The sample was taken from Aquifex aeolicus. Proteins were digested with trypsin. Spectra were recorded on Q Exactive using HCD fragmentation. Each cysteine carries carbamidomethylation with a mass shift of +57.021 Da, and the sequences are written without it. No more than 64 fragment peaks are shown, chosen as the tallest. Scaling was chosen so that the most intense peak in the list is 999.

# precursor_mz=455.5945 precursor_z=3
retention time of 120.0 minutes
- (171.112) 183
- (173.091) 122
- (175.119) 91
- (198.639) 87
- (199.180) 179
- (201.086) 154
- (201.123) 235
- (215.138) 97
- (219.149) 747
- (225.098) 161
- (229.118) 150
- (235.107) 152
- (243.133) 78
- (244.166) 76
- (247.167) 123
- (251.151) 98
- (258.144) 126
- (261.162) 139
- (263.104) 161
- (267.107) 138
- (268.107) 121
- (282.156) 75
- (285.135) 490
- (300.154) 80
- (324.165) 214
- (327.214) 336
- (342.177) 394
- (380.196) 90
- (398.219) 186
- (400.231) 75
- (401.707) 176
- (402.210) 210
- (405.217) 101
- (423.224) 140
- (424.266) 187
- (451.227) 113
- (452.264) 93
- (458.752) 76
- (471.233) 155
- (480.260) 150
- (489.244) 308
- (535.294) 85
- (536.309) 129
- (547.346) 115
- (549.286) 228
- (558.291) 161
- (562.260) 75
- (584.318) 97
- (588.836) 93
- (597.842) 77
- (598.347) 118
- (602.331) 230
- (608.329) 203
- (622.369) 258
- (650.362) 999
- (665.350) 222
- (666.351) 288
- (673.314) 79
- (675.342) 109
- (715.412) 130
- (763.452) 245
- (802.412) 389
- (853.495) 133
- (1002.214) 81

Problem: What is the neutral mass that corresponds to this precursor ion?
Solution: With 1.00728 as the proton mass, (m/z − 1.00728) × 3 = 1363.762 Da.

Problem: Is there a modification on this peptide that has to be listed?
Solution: None.

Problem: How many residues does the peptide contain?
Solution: 12 residues long.

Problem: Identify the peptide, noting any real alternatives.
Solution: GIRPPELLFHSV 99%

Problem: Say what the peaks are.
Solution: 171.112: b2 | 261.162: b5++ | 324.165: y3-H2O | 327.214: b3 | 342.177: y3 | 398.219: int(LFH) | 424.266: b4 | 471.233: y4-H2O | 489.244: y4 | 584.318: y5-H2O | 588.836: y10-H2O++ | 597.842: y10++ | 602.331: y5 | 622.369: a6 | 650.362: b6 | 715.412: y6 | 763.452: b7

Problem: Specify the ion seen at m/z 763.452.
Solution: For m/z 763.452, the assignment is b7: the first 7 residues (GIRPPEL), charge 1+.

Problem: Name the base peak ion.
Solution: The peak at m/z 650.362 is assigned to b6, which represents the first 6 residues (GIRPPE), charge 1+.

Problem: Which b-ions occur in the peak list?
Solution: b2, b3, b4, b5, b6 and b7.